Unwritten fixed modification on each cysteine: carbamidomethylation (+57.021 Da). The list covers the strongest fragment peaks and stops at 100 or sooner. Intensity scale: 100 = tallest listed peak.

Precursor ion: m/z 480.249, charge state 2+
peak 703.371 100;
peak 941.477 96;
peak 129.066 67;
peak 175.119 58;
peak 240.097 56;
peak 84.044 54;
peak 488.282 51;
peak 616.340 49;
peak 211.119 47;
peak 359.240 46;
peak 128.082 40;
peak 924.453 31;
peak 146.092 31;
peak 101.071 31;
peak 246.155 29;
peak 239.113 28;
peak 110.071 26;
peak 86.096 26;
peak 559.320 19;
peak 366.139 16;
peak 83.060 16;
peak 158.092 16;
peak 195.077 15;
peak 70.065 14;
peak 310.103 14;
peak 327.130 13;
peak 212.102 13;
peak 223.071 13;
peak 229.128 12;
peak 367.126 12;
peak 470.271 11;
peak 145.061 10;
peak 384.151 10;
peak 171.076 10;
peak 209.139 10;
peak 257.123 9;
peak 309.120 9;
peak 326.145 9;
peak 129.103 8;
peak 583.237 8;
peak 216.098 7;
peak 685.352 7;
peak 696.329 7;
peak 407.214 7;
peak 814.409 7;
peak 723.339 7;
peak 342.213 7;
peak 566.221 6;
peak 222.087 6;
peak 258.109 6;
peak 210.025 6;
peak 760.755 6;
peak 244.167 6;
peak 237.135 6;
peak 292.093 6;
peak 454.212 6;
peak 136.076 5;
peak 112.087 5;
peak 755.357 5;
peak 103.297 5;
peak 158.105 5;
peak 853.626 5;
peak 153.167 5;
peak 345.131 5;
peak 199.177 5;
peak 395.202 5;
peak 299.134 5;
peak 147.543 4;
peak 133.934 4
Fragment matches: y7 = 703.37; y1 = 175.12; b2-NH3 = 240.10; immonium Q-NH3 = 84.04; y6 = 616.34; y3 = 359.24; a1 = 101.07; y2 = 246.16; b2-H2O = 239.11; immonium L/I = 86.10; y1-NH3 = 158.09; b3-NH3 = 327.13; a2 = 229.13; b2 = 257.12; b3-H2O = 326.15; internal QS = 216.10; b7-H2O = 696.33; y8-H2O^2 = 407.21; y8-NH3 = 814.41; y3-NH3 = 342.21; internal AAD = 258.11; immonium R-NH3 = 112.09
Leading candidate: QQSAADIAR
ID confidence: 99%
Modifications: none
Molecular formula: C38H66N14O15
Matched intensity: 45%
Bond coverage: 5 of 8
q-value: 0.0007
Source protein: Laminin subunit beta-1 (Lamb1, P02469)
Species: Mus musculus
Measured neutral mass: 958.483 Da
Specificity: one end was not made by the enzyme
Stretches of unproven order: A4-D6

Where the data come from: The sample was prepared from Mus musculus. Conditions of this sample: strain: C57BL/6J; material: testis; time: 8 weeks of age; extract: calmodulin immunoprecipitation eluate. Proteins were subjected to digestion with trypsin. The instrument used was Q Exactive HF. Fragment peaks have been charge-reduced to 1+ wherever their charge could be determined.